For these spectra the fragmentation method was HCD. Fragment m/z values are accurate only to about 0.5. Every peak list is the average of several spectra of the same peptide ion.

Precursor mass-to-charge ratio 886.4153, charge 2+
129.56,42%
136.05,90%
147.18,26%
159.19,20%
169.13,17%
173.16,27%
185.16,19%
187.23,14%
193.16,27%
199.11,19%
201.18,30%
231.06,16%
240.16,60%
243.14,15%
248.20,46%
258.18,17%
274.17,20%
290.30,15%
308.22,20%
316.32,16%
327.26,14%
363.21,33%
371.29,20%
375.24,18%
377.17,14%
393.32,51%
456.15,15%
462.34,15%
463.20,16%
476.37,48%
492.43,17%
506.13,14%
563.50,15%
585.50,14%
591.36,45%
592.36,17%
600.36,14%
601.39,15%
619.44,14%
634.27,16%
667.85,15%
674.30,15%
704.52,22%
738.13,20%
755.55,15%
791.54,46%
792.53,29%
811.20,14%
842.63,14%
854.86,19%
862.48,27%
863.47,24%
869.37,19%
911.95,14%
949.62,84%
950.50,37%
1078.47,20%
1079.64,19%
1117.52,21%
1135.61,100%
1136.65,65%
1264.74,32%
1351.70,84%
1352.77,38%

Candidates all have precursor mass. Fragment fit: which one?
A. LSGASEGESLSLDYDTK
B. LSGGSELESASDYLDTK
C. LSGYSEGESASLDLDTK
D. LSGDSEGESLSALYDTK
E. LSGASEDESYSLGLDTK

Candidate C: LSGYSEGESASLDLDTK.

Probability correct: 99%
Peaks accounted for:
- 147.18: y1+ +K
- 248.20: y2+ +T
- 363.21: y3+ +D
- 476.37: y4+ +L
- 591.36: y5+ +D
- 704.52: y6+ +L
- 791.54: y7+ +S
- 862.48: y8+ +A
- 949.62: y9+ +S
- 1078.47: y10+ +E
- 1135.61: y11+ +G
- 1264.74: y12+ +E
- 1351.70: y13+ +S
- 201.18: b2+ +LS
- 258.18: b3+ +G
- 240.16: b3-H2O+
- 619.44: b6-H2O+
- 173.16: a2+
- 393.32: a4+
- 136.05: imm Y
- 592.36: y5+ isotope
- 792.53: y7+ isotope
- 950.50: y9+ isotope
- 1136.65: y11+ isotope
- 1352.77: y13+ isotope